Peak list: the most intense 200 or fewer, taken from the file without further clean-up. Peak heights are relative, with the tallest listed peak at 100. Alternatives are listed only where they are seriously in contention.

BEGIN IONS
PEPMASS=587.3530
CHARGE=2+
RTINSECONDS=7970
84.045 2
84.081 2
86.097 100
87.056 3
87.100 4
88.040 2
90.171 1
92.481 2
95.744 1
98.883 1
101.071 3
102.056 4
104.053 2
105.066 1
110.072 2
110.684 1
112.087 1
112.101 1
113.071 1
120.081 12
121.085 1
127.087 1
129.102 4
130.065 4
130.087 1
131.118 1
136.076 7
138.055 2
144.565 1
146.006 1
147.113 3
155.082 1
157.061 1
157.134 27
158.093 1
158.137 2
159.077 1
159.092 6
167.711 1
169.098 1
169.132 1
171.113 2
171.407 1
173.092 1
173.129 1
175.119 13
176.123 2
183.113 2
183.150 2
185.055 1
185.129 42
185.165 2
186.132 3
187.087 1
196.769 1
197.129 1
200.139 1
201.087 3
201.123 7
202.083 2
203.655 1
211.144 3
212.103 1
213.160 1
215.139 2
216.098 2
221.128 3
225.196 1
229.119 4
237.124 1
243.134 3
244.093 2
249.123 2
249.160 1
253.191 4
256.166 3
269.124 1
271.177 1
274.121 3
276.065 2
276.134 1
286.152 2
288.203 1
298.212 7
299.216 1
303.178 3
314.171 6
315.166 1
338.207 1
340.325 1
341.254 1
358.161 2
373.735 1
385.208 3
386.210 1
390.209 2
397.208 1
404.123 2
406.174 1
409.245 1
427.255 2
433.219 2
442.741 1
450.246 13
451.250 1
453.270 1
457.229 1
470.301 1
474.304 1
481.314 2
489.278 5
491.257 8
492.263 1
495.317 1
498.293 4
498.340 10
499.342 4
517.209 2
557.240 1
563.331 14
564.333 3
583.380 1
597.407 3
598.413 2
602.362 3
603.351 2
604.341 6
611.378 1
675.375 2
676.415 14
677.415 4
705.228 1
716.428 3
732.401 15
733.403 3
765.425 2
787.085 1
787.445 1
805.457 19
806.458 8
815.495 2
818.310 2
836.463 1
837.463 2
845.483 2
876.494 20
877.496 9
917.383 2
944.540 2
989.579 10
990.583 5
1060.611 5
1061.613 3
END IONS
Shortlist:
  IALAELLFQR - 0.99
Mods: none
Formula: C55H92N14O14
Calculated mass: 1172.6917 Da
Matched intensity: 64%
Precursor neutral mass: 1172.691 Da
Residues the ladder does not order: none
Peak identities:
mz,ion
86.097,imm. L/I
185.129,b2
157.134,a2
876.494,y7
805.457,y6
676.415,y5
563.331,y4
175.119,y1
450.246,y3
120.081,imm. F
989.579,y8
877.496,y7 iso1
806.458,y6 iso1
298.212,b3
314.171,internal LAE
990.583,y8 iso1
1060.611,y9
677.415,y5 iso1
87.100,imm. L/I iso1
102.056,imm. E
498.293,b5
385.208,internal ALAE
186.132,b2 iso1
201.087,internal AE
243.134,internal EL
303.178,y2
564.333,y4 iso1
101.071,imm. Q
256.166,internal ALA
1061.613,y9 iso1
215.139,internal EL-CO
427.255,internal LAEL
84.045,imm. E-H2O
286.152,y2-NH3
158.137,a2 iso1
433.219,y3-NH3
176.123,y1 iso1
470.301,a5
787.445,y6-H2O
583.380,a6
173.092,internal AE-CO
451.250,y3 iso1
299.216,b3 iso1
276.134,internal FQ
386.210,internal ALAE iso1
611.378,b6
158.093,y1-NH3
112.087,imm. R-NH3
121.085,imm. F iso1
Probably mixed in: IC[Carbamidomethyl]DQWDVLGALTQSR [z=3] - b2 274.121, y3 390.209, y4 491.257, b4 517.209, y5 604.341, y6 675.375, y7 732.401, b6 818.310, y8 845.483, b7 917.383

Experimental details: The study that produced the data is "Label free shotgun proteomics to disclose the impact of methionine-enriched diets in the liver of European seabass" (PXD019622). Biological source: Dicentrarchus labrax. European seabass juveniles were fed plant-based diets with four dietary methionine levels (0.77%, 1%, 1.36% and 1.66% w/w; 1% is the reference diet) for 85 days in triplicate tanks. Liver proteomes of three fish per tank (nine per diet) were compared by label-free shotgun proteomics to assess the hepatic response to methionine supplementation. Sample conditions: material: liver; time: 85 days of feeding. Peptides were generated by digestion with trypsin. MS instrument: Q Exactive.